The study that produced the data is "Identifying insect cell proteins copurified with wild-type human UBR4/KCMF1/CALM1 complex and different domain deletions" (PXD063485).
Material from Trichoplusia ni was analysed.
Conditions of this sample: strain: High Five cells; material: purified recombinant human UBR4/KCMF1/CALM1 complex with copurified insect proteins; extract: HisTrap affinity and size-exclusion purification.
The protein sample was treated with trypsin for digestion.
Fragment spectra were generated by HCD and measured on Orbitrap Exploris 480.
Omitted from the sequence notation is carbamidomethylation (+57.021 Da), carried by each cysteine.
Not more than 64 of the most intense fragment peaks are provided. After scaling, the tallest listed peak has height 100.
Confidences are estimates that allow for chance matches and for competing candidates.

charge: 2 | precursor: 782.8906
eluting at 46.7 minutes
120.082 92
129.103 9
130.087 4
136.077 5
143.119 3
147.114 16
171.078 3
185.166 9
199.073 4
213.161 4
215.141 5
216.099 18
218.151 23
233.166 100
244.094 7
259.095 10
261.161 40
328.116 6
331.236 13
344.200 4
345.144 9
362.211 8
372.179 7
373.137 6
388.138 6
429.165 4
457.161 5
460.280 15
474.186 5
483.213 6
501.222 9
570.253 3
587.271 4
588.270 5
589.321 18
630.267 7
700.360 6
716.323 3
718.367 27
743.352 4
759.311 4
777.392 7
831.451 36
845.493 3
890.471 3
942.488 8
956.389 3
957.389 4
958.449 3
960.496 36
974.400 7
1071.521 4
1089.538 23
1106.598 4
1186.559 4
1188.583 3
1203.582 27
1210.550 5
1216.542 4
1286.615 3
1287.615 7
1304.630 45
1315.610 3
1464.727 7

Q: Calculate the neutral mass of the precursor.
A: Multiplying (m/z − 1.00728) by 2 gives a neutral mass of 1563.767 Da.

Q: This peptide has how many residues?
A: Its length is 13 residues.

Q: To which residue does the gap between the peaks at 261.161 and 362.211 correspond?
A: With a residue mass of 101.048, threonine (T) matches the gap of 101.050.

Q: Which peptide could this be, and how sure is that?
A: FLTNEELEEEIAK (99%)

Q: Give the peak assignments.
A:
y1 147.114
y2 218.151
y3 331.236
y4 460.280
y5 589.321
y6 718.367
y7 831.451
y8 960.496
y9 1089.538
y10 1203.582
y11 1304.630
b2 261.161
b3 362.211
y1-H2O 129.103
y1-NH3 130.087
y6-H2O 700.360
y8-H2O 942.488
y9-H2O 1071.521
y10-NH3 1186.559
y11-H2O 1286.615
b3-H2O 344.200
b5-NH3 588.270
b6-H2O 716.323
b8-H2O 958.449
b10-H2O 1216.542
a2 233.166
int(LT) 215.141
int(TN) 216.099
int(NE) 244.094
int(EE) 259.095
int(TNE) 345.144
int(EEL) 372.179
int(NEE) 373.137
int(EEE) 388.138
int(TNEE) 474.186
int(EELE) 501.222
Imm-F 120.082

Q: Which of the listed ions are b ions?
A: b2 and b3.

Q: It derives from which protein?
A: 28S ribosomal protein S22, mitochondrial (LOC113491756, A0A7E5V8U9), residues 86 to 98.